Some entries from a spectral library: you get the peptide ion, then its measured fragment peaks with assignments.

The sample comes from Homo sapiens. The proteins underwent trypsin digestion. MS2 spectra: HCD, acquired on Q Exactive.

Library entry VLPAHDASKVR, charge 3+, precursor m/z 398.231
(102.055,7) (110.072,68)(immonium H) (120.081,26) (129.102,49) (130.086,10) (136.076,11) (141.102,15)(int(PA-CO)) (147.113,14) (158.092,12)(y1-NH3) (169.097,7)(int(PA))
(175.119,24)(y1) (185.165,75)(a2) (201.123,9) (209.103,12)(int(AH)) (213.087,15) (213.160,16)(b2) (223.108,8) (223.155,12) (224.159,14) (241.082,7)
(251.150,28) (252.154,39) (253.093,14)(int(HD)) (261.201,7) (306.156,7)(int(PAH)) (327.514,22)(y9³⁺) (391.225,7) (405.210,10) (406.722,100)(y7²⁺) (421.182,8)(int(PAHD))
(424.723,6) (442.240,38)(y8²⁺) (447.233,17) (471.240,8) (489.314,12)(y4) (490.767,60)(y9²⁺) (560.351,36)(y5) (675.378,73)(y6) (812.436,22)(y7) (883.475,14)(y8)
Confidence in the match: 0.99

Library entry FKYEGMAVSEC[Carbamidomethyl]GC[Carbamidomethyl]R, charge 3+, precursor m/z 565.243
(102.055,9)(immonium E) (104.053,6)(immonium M) (110.071,5) (120.081,8)(immonium F) (129.102,38) (133.043,6)(immonium C(cam)) (136.076,10)(immonium Y) (143.118,5) (175.119,11)(y1) (189.087,9)(int(SE-CO))
(201.123,14) (217.082,8)(int(SE)) (229.118,7) (276.605,7)(y4²⁺) (329.193,7) (340.673,5) (350.134,6)(int(YEG)) (392.170,22)(y3) (451.289,5) (457.287,5)
(534.296,5) (535.174,6)(y4-NH3) (552.201,54)(y4) (570.372,5) (598.343,7) (663.233,5)(y5-H2O) (681.243,28)(y5) (685.397,5) (708.299,5) (733.919,9)
(750.265,6)(y6-H2O) (756.334,10)(b6) (768.275,100)(y6) (798.441,7) (809.364,5)(b7-H2O) (827.374,28)(b7) (867.343,14)(y7) (938.380,6)(y8) (1010.561,7) (1067.583,18)
Confidence in the match: 0.98

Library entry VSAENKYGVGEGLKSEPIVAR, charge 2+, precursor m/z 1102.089
(122.451,20) (122.507,26) (122.563,10) (129.102,10) (175.119,23)(y1) (226.118,9) (243.145,15)(int(NK)) (246.156,11)(y2) (345.224,7)(y3) (501.228,12)(b5)
(555.360,58)(y5) (612.298,9)(b6-NH3) (629.324,14)(b6) (684.402,10)(y6) (771.434,31)(y7) (774.376,19)(b7-H2O) (775.365,13)(b7-NH3) (787.929,10)(y15²⁺) (792.386,41)(b7) (849.407,17)(b8)
(851.975,18)(y16²⁺) (899.528,20)(y8) (908.997,27)(y17²⁺) (948.477,30)(b9) (973.518,9)(y18²⁺) (1009.038,14)(y19²⁺) (1012.612,8)(y9) (1052.546,11)(y20²⁺) (1069.633,42)(y10) (1093.082,38)(prec-H2O²⁺)
(1093.579,74)(prec-NH3²⁺) (1121.470,7) (1134.539,11)(b11) (1198.678,14)(y11) (1255.698,96)(y12) (1354.766,16)(y13) (1411.786,100)(y14) (1432.734,8)(b14) (1574.851,70)(y15) (1648.817,16)(b16)
Confidence in the match: 0.99